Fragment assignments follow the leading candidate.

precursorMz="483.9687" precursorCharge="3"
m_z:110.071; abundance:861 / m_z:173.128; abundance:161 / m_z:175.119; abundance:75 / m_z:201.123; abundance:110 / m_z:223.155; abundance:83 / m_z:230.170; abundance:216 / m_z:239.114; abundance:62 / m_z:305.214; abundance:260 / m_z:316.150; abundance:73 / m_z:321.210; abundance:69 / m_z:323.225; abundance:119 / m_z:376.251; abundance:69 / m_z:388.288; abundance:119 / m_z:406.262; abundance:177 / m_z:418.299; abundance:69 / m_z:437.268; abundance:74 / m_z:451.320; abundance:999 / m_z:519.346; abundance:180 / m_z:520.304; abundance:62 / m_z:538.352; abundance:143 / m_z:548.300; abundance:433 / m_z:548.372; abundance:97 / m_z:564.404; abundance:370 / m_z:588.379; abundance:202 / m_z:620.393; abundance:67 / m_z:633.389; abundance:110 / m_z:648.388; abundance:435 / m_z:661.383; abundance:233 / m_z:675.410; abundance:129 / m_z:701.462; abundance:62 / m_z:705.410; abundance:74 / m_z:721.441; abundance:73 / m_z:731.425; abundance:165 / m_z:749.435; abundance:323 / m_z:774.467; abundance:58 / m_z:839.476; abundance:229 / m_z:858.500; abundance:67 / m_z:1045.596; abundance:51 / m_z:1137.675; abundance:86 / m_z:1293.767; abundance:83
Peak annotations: y(1) 451.320, Imm-H 110.071, b(3) 648.388, y(2) 564.404, b(4) 749.435, tag ion 305.214, b(2) 519.346, b(1) 406.262, b(4)-H2O 731.425, a(4) 721.441, a(3) 620.393, int(TH) 239.114, y(3) 701.462
Top candidate: (+304.21)-TLETHIK(+304.21)
Chance of being right: 0.95
PTMs: a TMTpro tag on the N-terminus and a TMTpro tag on K7; Elemental formula: C53[13C]14H114N12[15N]4O18; Precursor error: -0.4 ppm; Matched intensity: 55%; Bonds covered: 6 of 6; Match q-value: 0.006; Source protein: Activity-dependent neuroprotector homeobox protein (Adnp, Q9Z103); Protein positions: 120-126; Neutral mass: 1448.884 Da; Residues whose order the peaks leave open: none

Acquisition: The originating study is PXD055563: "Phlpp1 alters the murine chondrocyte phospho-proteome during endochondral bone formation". Sample source (organism): Mus musculus. Conditions of this sample: material: chondrocytes; extract: total protein (unenriched); fraction: 07. The protein sample was treated with trypsin for digestion. Instrument of acquisition: Orbitrap Fusion Lumos.